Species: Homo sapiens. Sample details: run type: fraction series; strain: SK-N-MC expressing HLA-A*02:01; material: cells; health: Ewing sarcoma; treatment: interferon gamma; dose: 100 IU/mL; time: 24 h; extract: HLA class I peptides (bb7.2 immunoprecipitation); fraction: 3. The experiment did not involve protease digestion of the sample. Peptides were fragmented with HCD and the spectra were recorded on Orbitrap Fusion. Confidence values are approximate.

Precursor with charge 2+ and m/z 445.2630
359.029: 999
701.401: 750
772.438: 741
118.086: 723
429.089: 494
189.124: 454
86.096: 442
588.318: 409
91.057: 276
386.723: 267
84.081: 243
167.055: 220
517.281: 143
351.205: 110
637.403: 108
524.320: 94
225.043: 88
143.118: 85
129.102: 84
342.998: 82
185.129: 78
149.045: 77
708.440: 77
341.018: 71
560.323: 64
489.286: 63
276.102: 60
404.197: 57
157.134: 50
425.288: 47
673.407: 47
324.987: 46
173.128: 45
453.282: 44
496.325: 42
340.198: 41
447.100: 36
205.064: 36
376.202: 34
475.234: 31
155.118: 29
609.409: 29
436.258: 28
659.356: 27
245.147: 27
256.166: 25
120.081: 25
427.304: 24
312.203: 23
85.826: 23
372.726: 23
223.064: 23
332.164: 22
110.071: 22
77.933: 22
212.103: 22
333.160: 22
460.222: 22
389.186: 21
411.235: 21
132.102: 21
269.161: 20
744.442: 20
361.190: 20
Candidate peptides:
1. KGM[+15.9949]AIALAV | 99%
Modified residues: oxidation on M3
Theoretical neutral mass: 888.5103 Da
Cleavages seen: 6 of 8
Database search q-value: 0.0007
From protein: C-X-C motif chemokine 11 (CXCL11, O14625)
Protein positions: 4-12
Taxon: Homo sapiens
Measured neutral mass: 888.511 Da
Fragment assignments:
84.08: immonium K-NH3
86.10: immonium L/I
118.09: y1
157.13: internal-AI-CO
185.13: internal-AI
189.12: y2
205.06: internal-GM[+15.9949]
256.17: internal-AIA
269.16: b3-CH4SO
276.10: internal-GM[+15.9949]A
332.16: internal-M[+15.9949]AI
333.16: b3
340.20: b4-CH4SO
351.21: b7²⁺
376.20: a4
386.72: b8²⁺
389.19: internal-GM[+15.9949]AI
404.20: b4
436.26: precursor-H2O²⁺
453.28: b5-CH4SO
489.29: a5
517.28: b5
524.32: b6-CH4SO
560.32: a6
588.32: b6
637.40: b7-CH4SO
673.41: a7
701.40: b7
708.44: b8-CH4SO
744.44: a8
772.44: b8